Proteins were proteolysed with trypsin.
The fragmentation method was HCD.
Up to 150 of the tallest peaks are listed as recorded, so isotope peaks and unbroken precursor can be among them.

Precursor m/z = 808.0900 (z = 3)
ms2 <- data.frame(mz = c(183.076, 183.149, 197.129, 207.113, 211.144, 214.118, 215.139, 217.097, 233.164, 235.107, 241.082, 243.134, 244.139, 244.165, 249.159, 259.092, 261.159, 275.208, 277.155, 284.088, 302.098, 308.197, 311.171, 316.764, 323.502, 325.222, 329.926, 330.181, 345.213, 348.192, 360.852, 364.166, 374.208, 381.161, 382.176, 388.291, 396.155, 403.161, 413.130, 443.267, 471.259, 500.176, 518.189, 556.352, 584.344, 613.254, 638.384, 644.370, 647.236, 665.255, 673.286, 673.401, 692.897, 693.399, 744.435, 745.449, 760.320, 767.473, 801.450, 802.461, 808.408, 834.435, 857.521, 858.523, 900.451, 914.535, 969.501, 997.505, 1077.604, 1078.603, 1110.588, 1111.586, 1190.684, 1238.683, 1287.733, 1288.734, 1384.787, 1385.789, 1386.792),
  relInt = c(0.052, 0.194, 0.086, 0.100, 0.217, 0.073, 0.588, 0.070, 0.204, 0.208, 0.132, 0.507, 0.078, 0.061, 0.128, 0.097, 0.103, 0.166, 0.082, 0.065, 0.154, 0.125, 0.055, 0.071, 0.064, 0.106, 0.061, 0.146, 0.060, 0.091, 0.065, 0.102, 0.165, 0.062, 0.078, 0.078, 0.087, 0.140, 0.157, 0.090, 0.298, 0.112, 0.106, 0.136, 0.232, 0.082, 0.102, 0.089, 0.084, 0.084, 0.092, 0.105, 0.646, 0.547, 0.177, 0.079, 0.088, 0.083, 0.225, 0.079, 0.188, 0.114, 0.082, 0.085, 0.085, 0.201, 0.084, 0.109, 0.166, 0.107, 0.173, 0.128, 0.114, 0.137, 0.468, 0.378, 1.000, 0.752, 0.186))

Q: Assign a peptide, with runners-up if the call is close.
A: LEEGDFSFLPPLYIYSYLKK - almost certain, 99%

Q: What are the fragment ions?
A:
183.149: LP-CO internal
207.113: FS-CO internal
211.144: LP internal
215.139: a2
217.097: FS-H2O internal
233.164: FL-CO internal
235.107: FS internal
241.082: EE-H2O internal
243.134: b2
244.139: b2 M+1
249.159: LY-CO internal
259.092: EE internal
261.159: FL internal
275.208: y2
277.155: LY internal
284.088: EGD-H2O internal
302.098: EGD internal
308.197: LPP internal
330.181: SFL-H2O internal
348.192: SFL internal
364.166: FSF-H2O internal
374.208: PLY internal
382.176: FSF internal
388.291: y3
471.259: PPLY internal
584.344: PPLYI internal
638.384: y5
644.370: y10++
673.286: b6-H2O
692.897: y11++
693.399: y11++ M+1
760.320: b7-H2O
801.450: y6
914.535: y7
1077.604: y8
1078.603: y8 M+1
1190.684: y9
1287.733: y10
1288.734: y10 M+1
1384.787: y11
1385.789: y11 M+1
1386.792: y11 M+2

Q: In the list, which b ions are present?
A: b2.

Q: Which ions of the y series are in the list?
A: y2, y3, y5, y6, y7, y8, y9, y10 and y11.

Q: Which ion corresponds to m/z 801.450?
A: The ion observed at m/z 801.450 is y6. It represents the last 6 residues (YSYLKK), charge 1+.